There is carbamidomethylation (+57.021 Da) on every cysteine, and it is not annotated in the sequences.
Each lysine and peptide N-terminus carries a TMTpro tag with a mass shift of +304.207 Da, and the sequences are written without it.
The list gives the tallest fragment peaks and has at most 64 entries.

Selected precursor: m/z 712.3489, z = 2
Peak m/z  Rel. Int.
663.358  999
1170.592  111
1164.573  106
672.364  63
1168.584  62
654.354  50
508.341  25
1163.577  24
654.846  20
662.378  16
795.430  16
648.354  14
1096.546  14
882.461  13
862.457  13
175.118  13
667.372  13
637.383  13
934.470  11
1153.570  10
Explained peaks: [(175.118, "y1"), (667.372, "b3"), (795.430, "b4"), (882.461, "b5"), (934.470, "y8-98"), (663.358, "parent-98(2+)")]
Sequence: SFQQSS[Phospho]LSR [0.55]; or SFQQSSLS[Phospho]R [0.40]
The site of the modification is ambiguous.
Protein match: Matrin-3 (MATR3, P43243); Position in protein: 4-12; Protein's organism: Homo sapiens; Observed mass: 1422.683 Da

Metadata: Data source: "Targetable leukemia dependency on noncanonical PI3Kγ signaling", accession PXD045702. The sample comes from Homo sapiens. Recorded for this sample: extract: phosphopeptide enrichment (Fe-NTA). Peptides were generated by digestion with trypsin. Acquired on Orbitrap Fusion Lumos with HCD.